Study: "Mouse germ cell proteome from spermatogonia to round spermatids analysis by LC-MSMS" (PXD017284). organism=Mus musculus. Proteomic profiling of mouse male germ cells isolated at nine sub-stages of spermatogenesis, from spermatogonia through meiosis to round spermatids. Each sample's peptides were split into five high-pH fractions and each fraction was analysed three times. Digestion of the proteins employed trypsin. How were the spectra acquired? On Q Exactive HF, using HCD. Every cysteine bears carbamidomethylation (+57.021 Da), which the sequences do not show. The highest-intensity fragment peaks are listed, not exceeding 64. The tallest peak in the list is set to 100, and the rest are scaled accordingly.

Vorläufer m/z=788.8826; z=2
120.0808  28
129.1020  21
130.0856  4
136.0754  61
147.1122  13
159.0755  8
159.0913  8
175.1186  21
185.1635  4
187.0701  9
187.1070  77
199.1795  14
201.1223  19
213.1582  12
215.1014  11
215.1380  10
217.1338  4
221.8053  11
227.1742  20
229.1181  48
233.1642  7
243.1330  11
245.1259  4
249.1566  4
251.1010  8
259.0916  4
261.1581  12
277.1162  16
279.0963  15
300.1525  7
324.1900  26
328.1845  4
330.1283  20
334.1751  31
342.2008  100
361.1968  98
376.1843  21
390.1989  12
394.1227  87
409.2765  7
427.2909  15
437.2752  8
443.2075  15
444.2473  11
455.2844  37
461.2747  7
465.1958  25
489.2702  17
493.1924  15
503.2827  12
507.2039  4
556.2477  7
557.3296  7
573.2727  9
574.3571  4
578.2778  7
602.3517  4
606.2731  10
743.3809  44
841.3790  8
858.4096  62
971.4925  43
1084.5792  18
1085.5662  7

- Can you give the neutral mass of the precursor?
  The m/z less the proton mass (1.00728), all multiplied by 2, is 1575.751 Da.

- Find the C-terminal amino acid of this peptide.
  Arginine, R.

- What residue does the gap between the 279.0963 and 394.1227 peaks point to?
  Observed difference: 115.0264. Matching residue: aspartate (D). Residue mass: 115.0269.

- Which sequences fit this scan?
  YDDVLIN(+0.98)GLPDWR
Assignment confidence: confident, 99%

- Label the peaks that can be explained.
  342.2008 internal LIN(+0.98) | 361.1968 y2 | 394.1227 b3 | 858.4096 y7 | 136.0754 imm. Y | 743.3809 y6 | 971.4925 y8 | 465.1958 a4 | 175.1186 y1 | 330.1283 internal DDV | 1084.5792 y9 | 279.0963 b2 | 493.1924 b4 | 606.2731 b5 | 573.2727 y4 | 251.1010 a2 | 159.0913 imm. W | 841.3790 y7-17 | 556.2477 y4-17 | 578.2778 a5 | 328.1845 internal DVL

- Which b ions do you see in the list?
  b2, b3, b4 and b5.

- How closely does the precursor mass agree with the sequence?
  The calculated m/z comes out at 788.8857, for an error of -4.0 ppm.